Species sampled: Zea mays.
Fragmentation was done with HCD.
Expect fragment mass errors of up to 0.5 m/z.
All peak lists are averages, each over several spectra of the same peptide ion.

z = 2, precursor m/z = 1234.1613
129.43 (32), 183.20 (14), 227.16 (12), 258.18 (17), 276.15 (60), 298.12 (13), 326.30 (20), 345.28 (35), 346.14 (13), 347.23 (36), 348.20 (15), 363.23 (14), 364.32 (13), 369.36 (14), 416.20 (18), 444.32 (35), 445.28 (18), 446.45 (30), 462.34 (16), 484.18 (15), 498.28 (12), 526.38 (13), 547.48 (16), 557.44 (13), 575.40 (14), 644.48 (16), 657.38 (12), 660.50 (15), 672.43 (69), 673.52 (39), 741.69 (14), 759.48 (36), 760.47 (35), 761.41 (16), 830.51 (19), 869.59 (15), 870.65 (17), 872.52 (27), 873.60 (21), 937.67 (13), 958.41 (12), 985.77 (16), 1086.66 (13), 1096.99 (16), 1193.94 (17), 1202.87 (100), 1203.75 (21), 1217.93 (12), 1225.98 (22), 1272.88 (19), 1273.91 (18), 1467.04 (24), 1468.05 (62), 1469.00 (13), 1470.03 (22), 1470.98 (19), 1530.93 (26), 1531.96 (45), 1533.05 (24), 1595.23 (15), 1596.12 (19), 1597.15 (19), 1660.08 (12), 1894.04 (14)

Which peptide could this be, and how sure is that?
FQSVISFKPTM[+15.9949]VTILSPEVAEK 99%

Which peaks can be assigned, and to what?
* 672.43 = y6
* 276.15 = y2 or b2
* 673.52 = y6 isotope
* 759.48 = y7
* 347.23 = y3
* 444.32 = b4-H2O
* 345.28 = b3-H2O
* 446.45 = y4
* 872.52 = y8
* 1530.93 = y14
* 1596.12 = b14
* 1597.15 = b14 isotope
* 258.18 = b2-H2O or y2-H2O
* 547.48 = a5
* 462.34 = b4
* 1096.99 = y20++ or b20++
* 644.48 = b6-H2O
* 985.77 = y9
* 363.23 = b3
* 575.40 = y5 or b5
* 557.44 = b5-H2O or y5-H2O
* 937.67 = b8
* 1086.66 = y10